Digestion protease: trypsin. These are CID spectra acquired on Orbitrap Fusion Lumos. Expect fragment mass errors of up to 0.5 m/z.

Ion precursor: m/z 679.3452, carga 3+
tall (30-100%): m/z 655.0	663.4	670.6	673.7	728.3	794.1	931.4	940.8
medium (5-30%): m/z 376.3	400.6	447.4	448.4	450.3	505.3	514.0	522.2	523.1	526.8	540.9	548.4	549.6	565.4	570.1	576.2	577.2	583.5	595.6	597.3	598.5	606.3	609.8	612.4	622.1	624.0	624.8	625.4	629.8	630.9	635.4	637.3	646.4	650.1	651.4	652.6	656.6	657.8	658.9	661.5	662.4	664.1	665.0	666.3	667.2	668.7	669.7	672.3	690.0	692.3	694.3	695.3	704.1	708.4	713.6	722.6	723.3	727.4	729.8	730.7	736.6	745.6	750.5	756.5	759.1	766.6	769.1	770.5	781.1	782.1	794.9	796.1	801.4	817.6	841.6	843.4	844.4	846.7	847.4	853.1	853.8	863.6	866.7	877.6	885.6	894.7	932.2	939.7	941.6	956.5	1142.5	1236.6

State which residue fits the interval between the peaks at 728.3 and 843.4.
The peaks are 115.1 apart, matching aspartate (D) with residue mass 115.0.

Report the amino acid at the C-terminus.
The residue is arginine (R).

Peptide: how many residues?
A total of 14 residues.

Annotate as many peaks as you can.
450.3	y3
540.9	b7++
565.4	y4
595.6	b3-NH3
651.4	b4-H2O
655.0	b9++
669.7	b4
673.7	precursor-H2O+++
728.3	y5
736.6	b10++
766.6	b5
794.1	b11++
843.4	y6
844.4	y6 isotope
877.6	b6-NH3
894.7	b6
931.4	b13++
956.5	y7
1142.5	y8

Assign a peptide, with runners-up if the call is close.
[TMT6plex]-RLLGPQWLDYDC[Carbamidomethyl]DR (99%)

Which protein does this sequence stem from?
MTOR-associated protein MEAK7 (MEAK7, Q6P9B6), residues 180 to 193.

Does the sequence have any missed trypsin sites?
1, located after R1.